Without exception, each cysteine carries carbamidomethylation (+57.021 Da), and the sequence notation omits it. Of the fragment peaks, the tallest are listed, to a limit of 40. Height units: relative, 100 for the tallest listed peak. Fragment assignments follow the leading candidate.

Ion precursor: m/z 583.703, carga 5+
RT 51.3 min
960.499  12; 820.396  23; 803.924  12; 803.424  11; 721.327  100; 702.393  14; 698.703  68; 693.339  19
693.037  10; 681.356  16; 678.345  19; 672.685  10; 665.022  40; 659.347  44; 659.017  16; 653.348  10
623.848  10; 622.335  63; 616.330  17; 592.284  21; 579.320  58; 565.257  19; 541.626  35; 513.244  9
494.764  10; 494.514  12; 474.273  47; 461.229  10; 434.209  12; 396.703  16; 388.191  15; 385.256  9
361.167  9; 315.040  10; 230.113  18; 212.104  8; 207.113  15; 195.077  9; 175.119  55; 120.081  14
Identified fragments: y1 at 175.119, y12(3+) at 474.273, y14(3+) at 541.626, y15(3+) at 579.320, y16(3+) at 622.335, y17(3+) at 665.022, y18(3+) at 698.703, b5 at 592.284, b6 at 721.327, b6(2+) at 361.167, b7 at 820.396, b8(2+) at 461.229, y12-NH3(2+) at 702.393, y14-NH3(2+) at 803.424, a2 at 207.113, internal TQ-H2O at 212.104, internal TQ at 230.113, imm. F at 120.081, y14-NH3(2+) M+1 at 803.924
Top hit: SFRSNEVTQEISDSTRIFRLLGSDR with an M+1 precursor
ID confidence: 90%
Theoretical neutral mass: 2912.4740 Da
Cleavages seen: 9 of 24
From protein: Mitogen-activated protein kinase kinase kinase kinase 3 (MAP4K3, Q8IVH8)
Residues: 842-866
Order taken from the database: S1-N5, S12-D13, S14-D24

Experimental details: In terms of species, the sample is from Homo sapiens. Proteins were digested with trypsin. Fragmentation technique: HCD.